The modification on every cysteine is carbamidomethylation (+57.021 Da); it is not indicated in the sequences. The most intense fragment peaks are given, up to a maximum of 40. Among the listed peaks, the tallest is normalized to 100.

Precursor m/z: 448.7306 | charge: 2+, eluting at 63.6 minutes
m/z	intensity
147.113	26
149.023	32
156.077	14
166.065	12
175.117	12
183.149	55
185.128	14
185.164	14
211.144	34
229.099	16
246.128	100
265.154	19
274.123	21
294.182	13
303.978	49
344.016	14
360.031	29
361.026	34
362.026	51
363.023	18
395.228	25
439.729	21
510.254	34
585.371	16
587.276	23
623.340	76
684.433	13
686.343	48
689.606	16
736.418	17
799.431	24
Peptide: CLLDTFK
Confidence: 0.99
Modifications: only the fixed ones; Molecular formula: C40H65N9O12S; Monoisotopic mass: 895.4473 Da; Precursor error: -0.8 ppm; Explained intensity: 37%; Bond coverage: 6 of 6; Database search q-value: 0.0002; Protein: Integrin-linked kinase-associated serine/threonine phosphatase 2C (ILKAP, Q0IIF0); Position in protein: 168-174; Protein's organism: Bos taurus; Residues whose order the peaks leave open: none
Peaks accounted for: {"y1": 147.11, "a2": 246.13, "b2": 274.12, "y2": 294.18, "y3": 395.23, "p-H2O++": 439.73, "y4": 510.25, "y5": 623.34, "y6": 736.42}

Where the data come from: Biological source: Bos taurus. Recorded for this sample: material: hypothalamic arcuate nucleus. Peptides were produced with trypsin as the protease. Fragmentation: HCD; instrument: Q Exactive HF.